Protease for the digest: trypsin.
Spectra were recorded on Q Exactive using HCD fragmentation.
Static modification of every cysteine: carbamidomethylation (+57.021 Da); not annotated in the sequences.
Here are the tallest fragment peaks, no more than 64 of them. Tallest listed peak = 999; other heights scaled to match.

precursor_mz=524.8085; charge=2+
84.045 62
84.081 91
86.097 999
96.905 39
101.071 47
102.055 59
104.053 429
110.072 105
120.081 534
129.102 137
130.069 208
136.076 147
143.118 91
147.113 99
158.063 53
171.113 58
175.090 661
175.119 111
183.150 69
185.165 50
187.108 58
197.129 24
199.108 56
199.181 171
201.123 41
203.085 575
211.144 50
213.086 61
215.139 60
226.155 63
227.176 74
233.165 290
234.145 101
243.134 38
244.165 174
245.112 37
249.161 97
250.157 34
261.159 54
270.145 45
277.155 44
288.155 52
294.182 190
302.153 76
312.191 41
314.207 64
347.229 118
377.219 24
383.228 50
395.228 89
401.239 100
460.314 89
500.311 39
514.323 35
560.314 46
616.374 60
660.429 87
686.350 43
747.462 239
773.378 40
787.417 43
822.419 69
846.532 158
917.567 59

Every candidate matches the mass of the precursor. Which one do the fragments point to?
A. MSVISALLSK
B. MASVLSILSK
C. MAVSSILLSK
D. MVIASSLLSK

Candidate C, MAVSSILLSK.

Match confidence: high
Ion assignments: 84.081 (immonium K-NH3), 86.097 (immonium L/I), 104.053 (immonium M), 129.102 (y1-H2O), 143.118 (internal AV-CO), 147.113 (y1), 171.113 (internal AV), 175.090 (a2), 187.108 (internal VS), 199.181 (internal IL-CO), 201.123 (internal SI), 203.085 (b2), 227.176 (internal IL), 234.145 (y2), 270.145 (internal SSI-H2O), 288.155 (internal SSI), 302.153 (b3), 314.207 (internal SIL), 347.229 (y3), 401.239 (internal SSIL), 460.314 (y4), 660.429 (y6), 747.462 (y7), 846.532 (y8), 917.567 (y9)